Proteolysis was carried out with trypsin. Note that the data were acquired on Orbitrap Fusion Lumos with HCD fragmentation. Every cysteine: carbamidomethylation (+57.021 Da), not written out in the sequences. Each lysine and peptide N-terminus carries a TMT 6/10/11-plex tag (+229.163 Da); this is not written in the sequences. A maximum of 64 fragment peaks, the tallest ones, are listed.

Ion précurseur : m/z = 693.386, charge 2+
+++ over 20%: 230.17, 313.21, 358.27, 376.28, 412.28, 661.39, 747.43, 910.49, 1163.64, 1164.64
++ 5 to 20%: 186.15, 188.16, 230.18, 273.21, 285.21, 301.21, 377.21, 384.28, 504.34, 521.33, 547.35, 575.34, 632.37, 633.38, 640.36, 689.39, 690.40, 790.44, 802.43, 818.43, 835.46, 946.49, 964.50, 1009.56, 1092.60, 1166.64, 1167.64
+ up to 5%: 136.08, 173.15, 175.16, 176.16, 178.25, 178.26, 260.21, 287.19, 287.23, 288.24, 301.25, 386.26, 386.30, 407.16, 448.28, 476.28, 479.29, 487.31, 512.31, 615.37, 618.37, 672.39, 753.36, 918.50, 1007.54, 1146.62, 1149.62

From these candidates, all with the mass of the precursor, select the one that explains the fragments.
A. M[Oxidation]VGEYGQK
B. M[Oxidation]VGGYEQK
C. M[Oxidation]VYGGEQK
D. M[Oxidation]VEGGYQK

C fits best. The counts of b and y ions that match are 6 for A, 7 for B, 9 for C and 6 for D.

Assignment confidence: near certain
Peaks accounted for: 136.08 -> Y immonium | 230.17 -> tag ion | 358.27 -> y1-H2O | 376.28 -> y1 | 377.21 -> b1 | 407.16 -> int. YGGE | 412.28 -> b2-CH4SO | 448.28 -> a2 | 476.28 -> b2 | 487.31 -> y2-NH3 | 504.34 -> y2 | 575.34 -> b3-CH4SO | 615.37 -> y3-H2O | 632.37 -> b4-CH4SO | 633.38 -> y3 | 661.39 -> prec-CH4SO++ | 672.39 -> y4-H2O | 689.39 -> b5-CH4SO | 690.40 -> y4 | 747.43 -> y5 | 818.43 -> b6-CH4SO | 910.49 -> y6 | 946.49 -> b7-CH4SO | 1009.56 -> y7